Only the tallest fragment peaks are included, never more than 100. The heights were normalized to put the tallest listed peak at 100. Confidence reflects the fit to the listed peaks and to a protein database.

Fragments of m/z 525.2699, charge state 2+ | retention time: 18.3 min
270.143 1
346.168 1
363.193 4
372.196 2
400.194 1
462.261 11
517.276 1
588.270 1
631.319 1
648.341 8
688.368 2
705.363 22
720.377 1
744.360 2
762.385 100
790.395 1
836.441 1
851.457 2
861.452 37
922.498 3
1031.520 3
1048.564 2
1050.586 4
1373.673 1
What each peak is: 270.143 (b3-H2O), 346.168 (y3-NH3), 363.193 (y3), 400.194 (internal VGGW), 462.261 (y4), 588.270 (b6), 631.319 (y5-NH3), 648.341 (y5), 705.363 (y6), 744.360 (y7-H2O), 762.385 (y7), 861.452 (y8)
Interpretation: STVGGWVSTR
Conf.: 99%
Formula: C45H72N14O15
Theoretical neutral mass: 1048.5302 Da
Precursor error: -4.7 ppm
Matched intensity: 89%
Protein: Alkyldihydroxyacetonephosphate synthase, peroxisomal (AGPS, O00116)
Position in protein: 308-317
Order taken from the database: S1-T2, S8-R10

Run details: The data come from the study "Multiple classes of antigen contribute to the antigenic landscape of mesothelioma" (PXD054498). Sample source (organism): Homo sapiens. Pleural effusion cells lysed; HLA class I complexes immunoprecipitated with W6/32 on Protein A resin, eluted with 10% acetic acid, filtered through a 5 kDa cutoff; Evosep One Whisper 20 SPD, timsTOF Pro 2 DDA with iRT peptides. The sample: material: pleural effusion cells; clinical group: epithelioid malignant pleural mesothelioma; extract: HLA class I peptides (W6/32 immunoprecipitation). Digestion: none; peptides measured without protease treatment. Spectra from Bruker Daltonics timsTOF series.